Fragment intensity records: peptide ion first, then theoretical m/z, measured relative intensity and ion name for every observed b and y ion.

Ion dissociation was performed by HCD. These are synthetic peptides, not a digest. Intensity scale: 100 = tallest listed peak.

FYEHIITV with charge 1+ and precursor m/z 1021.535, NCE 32
1. 577.241=100 <b(4)>
2. 690.325=80 <b(5)>
3. 803.409=24 <b(6)>
4. 582.361=6 <y(5)>
5. 440.182=5 <b(3)>
6. 311.139=4 <b(2)>
7. 904.456=4 <b(7)>

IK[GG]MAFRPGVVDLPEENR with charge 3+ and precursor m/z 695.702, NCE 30
1. 865.438=100 <y(15)²⁺>
2. 799.918=28 <y(14)²⁺>
3. 986.507=21 <y(16)²⁺>
4. 644.300=20 <y(5)>
5. 757.384=13 <y(6)>
6. 664.861=8 <b(11)²⁺>
7. 764.399=7 <y(13)²⁺>
8. 872.411=7 <y(7)>
9. 289.162=6 <y(2)>
10. 322.654=6 <y(5)²⁺>
11. 356.229=6 <b(2)>
12. 418.204=4 <y(3)>
13. 487.270=3 <b(3)>
14. 690.865=3 <y(12)²⁺>
15. 971.479=3 <y(8)>
16. 1224.622=3 <y(11)>
17. 175.119=2 <y(1)>
18. 557.813=2 <b(9)²⁺>
19. 558.307=2 <b(4)>
20. 607.347=2 <b(10)²⁺>
21. 721.403=2 <b(12)²⁺>
22. 1328.714=2 <b(11)>
23. 431.242=1 <b(6)²⁺>
24. 547.247=1 <y(4)>
25. 612.815=1 <y(11)²⁺>
26. 861.476=1 <b(6)>

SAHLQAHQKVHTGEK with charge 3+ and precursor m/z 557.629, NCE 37
1. 296.135=100 <b(3)>
2. 688.376=61 <y(12)²⁺>
3. 571.283=55 <y(5)>
4. 434.225=50 <y(4)>
5. 670.352=45 <y(6)>
6. 798.447=44 <y(7)>
7. 147.113=39 <y(1)>
8. 608.315=32 <b(6)>
9. 333.177=29 <y(3)>
10. 532.286=25 <y(9)²⁺>
11. 537.278=25 <b(5)>
12. 756.905=25 <y(13)²⁺>
13. 409.219=23 <b(4)>
14. 567.804=21 <y(10)²⁺>
15. 926.505=21 <y(8)>
16. 631.834=20 <y(11)²⁺>
17. 159.076=19 <b(2)>
18. 745.374=17 <b(7)>
19. 437.220=12 <b(8)²⁺>
20. 1134.601=11 <y(10)>
21. 619.331=10 <b(11)²⁺>
22. 1063.564=9 <y(9)>
23. 276.155=8 <y(2)>
24. 373.191=7 <b(7)²⁺>
25. 501.267=4 <b(9)²⁺>
26. 550.802=4 <b(10)²⁺>
27. 873.433=4 <b(8)>
28. 463.756=3 <y(8)²⁺>
29. 669.855=3 <b(12)²⁺>
30. 1100.596=3 <b(10)>
31. 1262.660=3 <y(11)>
32. 286.145=2 <y(5)²⁺>
33. 335.680=2 <y(6)²⁺>
34. 399.727=2 <y(7)²⁺>

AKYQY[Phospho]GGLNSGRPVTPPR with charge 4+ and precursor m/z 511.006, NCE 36
1. 540.799=100 <y(10)²⁺>
2. 483.778=49 <y(9)²⁺>
3. 666.393=32 <y(6)>
4. 369.224=20 <y(3)>
5. 175.119=18 <y(1)>
6. 848.334=17 <b(7)>
7. 654.363=14 <y(13)²⁺>
8. 440.262=13 <y(8)²⁺>
9. 625.852=13 <y(12)²⁺>
10. 597.341=10 <y(11)²⁺>
11. 200.139=7 <b(2)>
12. 470.272=7 <y(4)>
13. 491.261=6 <b(4)>
14. 272.172=4 <y(2)>
15. 333.700=4 <y(6)²⁺>
16. 775.877=3 <y(14)²⁺>
17. 363.203=2 <b(3)>
18. 367.649=2 <b(5)²⁺>
19. 569.341=2 <y(5)>
20. 961.418=2 <b(8)>
21. 396.160=1 <b(6)²⁺>
22. 734.291=1 <b(5)>
23. 791.312=1 <b(6)>

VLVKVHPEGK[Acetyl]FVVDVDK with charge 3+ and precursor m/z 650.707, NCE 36
1. 213.160=100 <b(2)>
2. 147.113=83 <y(1)>
3. 262.140=81 <y(2)>
4. 1274.663=73 <y(11)>
5. 476.235=59 <y(4)>
6. 575.304=47 <y(5)>
7. 819.946=43 <y(14)²⁺>
8. 1048.567=42 <y(9)>
9. 637.835=40 <y(11)²⁺>
10. 361.208=39 <y(3)>
11. 674.372=39 <y(6)>
12. 821.440=36 <y(7)>
13. 869.480=31 <y(15)²⁺>
14. 706.364=30 <y(12)²⁺>
15. 676.450=29 <b(6)>
16. 638.874=28 <b(11)²⁺>
17. 1276.741=14 <b(11)>
18. 539.392=11 <b(5)>
19. 440.323=10 <b(4)>
20. 565.340=10 <b(10)²⁺>
21. 1177.610=10 <y(10)>
22. 902.546=7 <b(8)>

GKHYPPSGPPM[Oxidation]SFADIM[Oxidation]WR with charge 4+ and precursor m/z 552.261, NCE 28
1. 807.382=100 <y(6)>
2. 626.793=81 <b(12)²⁺>
3. 736.345=75 <y(5)>
4. 461.233=63 <b(9)²⁺>
5. 583.277=58 <b(11)²⁺>
6. 412.706=34 <b(8)²⁺>
7. 508.234=32 <y(3)>
8. 621.318=32 <y(4)>
9. 509.759=24 <b(10)²⁺>
10. 486.246=23 <b(4)>
11. 389.187=22 <b(11)³⁺>
12. 700.327=18 <b(13)²⁺>
13. 793.359=17 <b(15)²⁺>
14. 1041.482=16 <y(8)>
15. 361.198=14 <y(2)>
16. 418.197=10 <b(12)³⁺>
17. 954.450=8 <y(7)>
18. 175.119=7 <y(1)>
19. 691.815=7 <y(11)²⁺>
20. 735.845=7 <b(14)²⁺>
21. 311.163=6 <y(4)²⁺>
22. 340.175=6 <b(10)³⁺>
23. 404.195=6 <y(6)²⁺>
24. 307.824=5 <b(9)³⁺>
25. 824.405=5 <b(8)>
26. 292.153=2 <b(5)²⁺>
27. 368.676=2 <y(5)²⁺>
28. 384.195=2 <b(7)²⁺>
29. 477.729=2 <y(7)²⁺>
30. 849.901=2 <b(16)²⁺>
31. 340.679=1 <b(6)²⁺>
32. 467.220=1 <b(13)³⁺>

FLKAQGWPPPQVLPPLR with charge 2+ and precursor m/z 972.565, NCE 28
1. 1113.678=100 <y(10)>
2. 831.451=44 <b(7)>
3. 482.309=21 <y(4)>
4. 1016.625=10 <y(9)>
5. 1356.779=10 <y(12)>
6. 842.488=8 <y(15)²⁺>
7. 1462.821=7 <b(13)>
8. 588.350=6 <b(5)>
9. 460.292=5 <b(4)>
10. 928.504=5 <b(8)>
11. 1299.757=5 <y(11)>
12. 1555.874=4 <y(14)>
13. 557.343=3 <y(10)²⁺>
14. 645.372=3 <b(6)>
15. 1484.837=3 <y(13)>
16. 175.119=2 <y(1)>
17. 595.393=2 <y(5)>